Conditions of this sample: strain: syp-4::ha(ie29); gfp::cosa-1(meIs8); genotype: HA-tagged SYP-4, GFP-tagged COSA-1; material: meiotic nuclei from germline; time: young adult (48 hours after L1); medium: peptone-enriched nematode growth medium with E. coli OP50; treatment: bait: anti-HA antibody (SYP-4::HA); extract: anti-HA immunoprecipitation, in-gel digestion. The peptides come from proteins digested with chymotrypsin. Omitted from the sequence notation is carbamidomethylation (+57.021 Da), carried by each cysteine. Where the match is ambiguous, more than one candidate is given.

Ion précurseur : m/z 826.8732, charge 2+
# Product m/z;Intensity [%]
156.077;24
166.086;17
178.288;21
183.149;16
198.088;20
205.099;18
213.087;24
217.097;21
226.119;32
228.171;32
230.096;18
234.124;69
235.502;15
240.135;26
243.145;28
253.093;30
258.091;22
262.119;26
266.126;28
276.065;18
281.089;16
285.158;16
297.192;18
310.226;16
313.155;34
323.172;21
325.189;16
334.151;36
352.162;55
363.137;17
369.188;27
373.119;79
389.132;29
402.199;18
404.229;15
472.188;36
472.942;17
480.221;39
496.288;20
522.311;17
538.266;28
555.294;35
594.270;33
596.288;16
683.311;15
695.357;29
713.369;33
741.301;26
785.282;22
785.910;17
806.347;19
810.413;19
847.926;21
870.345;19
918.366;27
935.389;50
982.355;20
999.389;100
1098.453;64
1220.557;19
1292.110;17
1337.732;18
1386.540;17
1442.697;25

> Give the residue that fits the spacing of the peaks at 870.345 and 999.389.
The peaks are 129.044 apart, matching glutamate (E) with residue mass 129.043.

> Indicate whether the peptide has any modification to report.
Yes. To be listed: oxidation on M6.

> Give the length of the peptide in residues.
Residue count: 13.

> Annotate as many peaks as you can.
| m/z | ion |
|---|---|
| 166.086 | y1 |
| 313.155 | y2 |
| 555.294 | y4 |
| 352.162 | b3 |
| 480.221 | b4 |
| 594.270 | b5 |
| 741.301 | b6 |
| 870.345 | b7 |
| 999.389 | b8 |
| 1098.453 | b9 |
| 538.266 | y4-NH3 |
| 334.151 | b3-H2O |
| 806.347 | b7-CH4SO |
| 935.389 | b8-CH4SO |
| 982.355 | b8-NH3 |

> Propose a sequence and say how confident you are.
1. VDHQNM[+15.9949]EEVKNFF: 99%

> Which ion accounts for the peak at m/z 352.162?
Identity of m/z 352.162: b3 - the first 3 residues (VDH), charge 1+.

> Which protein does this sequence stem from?
Dehydrogenase/reductase SDR family member 1 (dhs-9, Q9N538), residues 71 to 83.

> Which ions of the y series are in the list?
y1, y2 and y4.

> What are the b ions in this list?
b3, b4, b5, b6, b7, b8 and b9.